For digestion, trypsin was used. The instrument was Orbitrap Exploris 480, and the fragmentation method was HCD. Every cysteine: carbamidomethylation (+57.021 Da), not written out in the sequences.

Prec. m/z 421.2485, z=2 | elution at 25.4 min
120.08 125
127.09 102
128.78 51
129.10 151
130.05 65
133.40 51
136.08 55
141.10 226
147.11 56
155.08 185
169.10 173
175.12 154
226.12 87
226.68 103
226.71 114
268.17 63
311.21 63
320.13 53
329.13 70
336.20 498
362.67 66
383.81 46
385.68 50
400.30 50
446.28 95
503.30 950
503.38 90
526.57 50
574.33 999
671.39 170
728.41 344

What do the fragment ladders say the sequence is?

The precursor at m/z 421.2485 with charge 2+ has a neutral mass of 840.482 Da.

Here is the y series, read from the C-terminus and starting from water plus a proton (19.018):
y1 175.12: +156.10 = R
y? 446.28: +271.16 = an unassigned stretch
y? 503.30: +57.02 = G
y? 574.33: +71.03 = A
y? 671.39: +97.06 = P
y? 728.41: +57.02 = G
From: last y ion; to: whole peptide (MH+); difference: 113.08 = L/I

Partial sequence: LGPAG[271.16]R. Any L could be I.

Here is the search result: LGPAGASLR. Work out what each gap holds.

271.16: ASL, 271.153 by calculation
Calculated mass 840.482 Da; observed 840.482 Da.

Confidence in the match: firm
Marked peaks:
- 175.12: y1 +R
- 446.28: y4 +ASL
- 503.30: y5 +G
- 574.33: y6 +A
- 671.39: y7 +P
- 336.20: y7 2+
- 728.41: y8 +G
- 268.17: b3 +LGP
- 127.09: GP-CO internal
- 141.10: PA-CO internal
- 155.08: GP internal
- 169.10: PA internal
- 226.12: GPA internal